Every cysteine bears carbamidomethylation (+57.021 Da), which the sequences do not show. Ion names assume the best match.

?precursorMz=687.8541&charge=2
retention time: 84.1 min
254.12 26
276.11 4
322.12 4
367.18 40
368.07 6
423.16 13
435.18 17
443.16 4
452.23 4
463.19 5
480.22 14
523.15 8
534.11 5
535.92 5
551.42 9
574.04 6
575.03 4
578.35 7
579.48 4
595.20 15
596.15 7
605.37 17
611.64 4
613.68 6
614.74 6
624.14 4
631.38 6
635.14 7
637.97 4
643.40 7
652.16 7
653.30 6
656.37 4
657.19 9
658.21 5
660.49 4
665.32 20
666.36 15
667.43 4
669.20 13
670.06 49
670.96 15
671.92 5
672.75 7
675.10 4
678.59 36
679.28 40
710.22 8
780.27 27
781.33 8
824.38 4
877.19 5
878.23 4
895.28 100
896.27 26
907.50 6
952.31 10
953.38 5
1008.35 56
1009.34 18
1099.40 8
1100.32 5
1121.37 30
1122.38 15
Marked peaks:
y2 +TR 276.11
y3 +F 423.16
y5 +NQ 665.32
y6 +D 780.27
y7 +D 895.28
y8 +L 1008.35
y9 +L 1121.37
b2 +[Delta:H(2)C(2)]-IN 254.12
b3 +L 367.18
b4 +L 480.22
b5 +D 595.20
b6 +D 710.22
b7 +N 824.38
b8 +Q 952.31
b9 +F 1099.40
y4-NH3 534.11
y7-H2O 877.19
b4-NH3 463.19
a4 452.23
parent-H2O++ 678.59
b3 iso1 368.07
b5 iso1 596.15
y6 iso1 781.33
y7 iso1 896.27
b8 iso1 953.38
y8 iso1 1009.34
b9 iso1 1100.32
y9 iso1 1122.38
Candidates, best first: {"[Delta:H(2)C(2)]-INLLDDNQFTR": "80%"}
Measured neutral mass: 1373.694 Da

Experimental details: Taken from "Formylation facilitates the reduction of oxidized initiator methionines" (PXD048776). Sample from Escherichia coli. Conditions of this sample: method: C18 nanoLC, Orbitrap Fusion Lumos, positive mode, DDA CID. Digestion protease: trypsin. The method of fragmentation was CID. Fragments were measured at unit resolution, so match them within 0.5 m/z.